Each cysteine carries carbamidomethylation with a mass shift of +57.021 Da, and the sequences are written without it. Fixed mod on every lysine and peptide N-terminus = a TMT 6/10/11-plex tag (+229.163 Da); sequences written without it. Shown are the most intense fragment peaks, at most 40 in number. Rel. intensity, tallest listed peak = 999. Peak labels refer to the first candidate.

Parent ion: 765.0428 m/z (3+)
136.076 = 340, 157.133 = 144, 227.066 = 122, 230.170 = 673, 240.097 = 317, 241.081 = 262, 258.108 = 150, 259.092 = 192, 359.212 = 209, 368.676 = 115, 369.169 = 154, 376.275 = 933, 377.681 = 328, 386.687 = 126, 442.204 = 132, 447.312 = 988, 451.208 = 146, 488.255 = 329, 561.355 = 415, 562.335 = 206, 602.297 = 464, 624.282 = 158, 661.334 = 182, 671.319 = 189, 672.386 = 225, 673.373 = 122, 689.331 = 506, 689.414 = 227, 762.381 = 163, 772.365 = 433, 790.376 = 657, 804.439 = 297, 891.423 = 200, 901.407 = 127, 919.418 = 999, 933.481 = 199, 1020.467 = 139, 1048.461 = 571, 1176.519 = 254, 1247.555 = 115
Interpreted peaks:
y1 +K: 376.275
y2 +A: 447.312
y3 +N: 561.355
y4 +Q: 689.414
y5 +D: 804.439
y6 +E: 933.481
b1 +E: 359.212
b2 +E: 488.255
b3 +N: 602.297
b4 +S: 689.331
b5 +T: 790.376
b6 +E: 919.418
b7 +E: 1048.461
b8 +Q: 1176.519
b9 +A: 1247.555
y4-NH3: 672.386
b4-H2O: 671.319
b5-H2O: 772.365
b6-H2O: 901.407
a4: 661.334
a5: 762.381
a6: 891.423
a7: 1020.467
internal EQ-H2O: 240.097
internal EE-H2O: 241.081
internal EQ: 258.108
internal EE: 259.092
whole tag: 230.170
Sequences that fit: {"EENSTEEQALEDQNAK": "99%"}
Modifications: only the fixed ones | Formula: C88[13C]8H155N23[15N]2O39 | Monoisotopic mass: 2292.1123 Da | Precursor error: -2.5 ppm | Intensity explained: 83% | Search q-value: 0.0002 | Source protein: Something about silencing protein 10 (UTP3, Q9NQZ2) | Organism: Homo sapiens | Measured neutral mass: 2292.107 Da

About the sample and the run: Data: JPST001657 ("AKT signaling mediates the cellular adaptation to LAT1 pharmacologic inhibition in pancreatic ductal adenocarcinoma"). Taxonomy: Homo sapiens. Recorded for this sample: strain: MIA PaCa-2; material: cells. The digest was prepared with trypsin. Instrument = Q Exactive.